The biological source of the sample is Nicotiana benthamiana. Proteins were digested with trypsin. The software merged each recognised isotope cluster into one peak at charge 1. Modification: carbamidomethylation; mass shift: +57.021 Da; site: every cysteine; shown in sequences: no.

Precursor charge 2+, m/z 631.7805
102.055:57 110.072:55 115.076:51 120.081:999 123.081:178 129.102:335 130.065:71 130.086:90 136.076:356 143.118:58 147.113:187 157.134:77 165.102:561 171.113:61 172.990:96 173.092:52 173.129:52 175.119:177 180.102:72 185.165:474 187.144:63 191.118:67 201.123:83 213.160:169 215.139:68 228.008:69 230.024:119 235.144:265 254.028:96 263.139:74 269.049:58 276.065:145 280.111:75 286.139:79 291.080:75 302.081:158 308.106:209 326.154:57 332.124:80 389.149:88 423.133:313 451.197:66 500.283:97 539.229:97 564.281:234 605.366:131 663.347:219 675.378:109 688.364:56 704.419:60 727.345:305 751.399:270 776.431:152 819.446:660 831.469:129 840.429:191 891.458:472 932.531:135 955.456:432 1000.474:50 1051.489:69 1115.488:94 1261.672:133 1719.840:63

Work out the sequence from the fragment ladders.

The precursor sits at m/z 631.7805 with charge 2+, so the neutral mass is 1261.546 Da.

The y ladder begins at 19.018 (water plus a proton) and is read from the C-terminus:
y1 175.119: +156.101 = R
y3 451.197: +276.078 = a gap consistent with E + M(+15.99)
y4 564.281: +113.084 = L/I
y5 727.345: +163.064 = Y
y6 840.429: +113.084 = L/I
y7 955.456: +115.027 = D
y8 1115.488: +160.032 = C(+57.02)
Gap between the last y ion and the whole peptide (MH+): 147.07 = F

b ladder from the N-terminus, baseline proton = 1.007:
b2 308.106: +307.099 = a gap consistent with C(+57.02) + F
b3 423.133: +115.027 = D

What the steps support is FCDLYL[gap 276.078]R; they leave the rest open. Mass does not tell L from I, so L stands for either.

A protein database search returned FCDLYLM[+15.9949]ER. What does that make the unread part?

- M[+15.9949]E: calculated 276.078, observed 276.078
Its calculated mass is 1261.547 Da, and the precursor gives 1261.546.

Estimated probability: 99%
Assignments:
* 102.055 = immonium E
* 120.081 = immonium F
* 136.076 = immonium Y
* 175.119 = y1
* 280.111 = a2
* 308.106 = b2
* 389.149 = internal CDL
* 423.133 = b3
* 451.197 = y3
* 500.283 = y4-CH4SO
* 564.281 = y4
* 663.347 = y5-CH4SO
* 727.345 = y5
* 776.431 = y6-CH4SO
* 840.429 = y6
* 891.458 = y7-CH4SO
* 955.456 = y7
* 1051.489 = y8-CH4SO
* 1115.488 = y8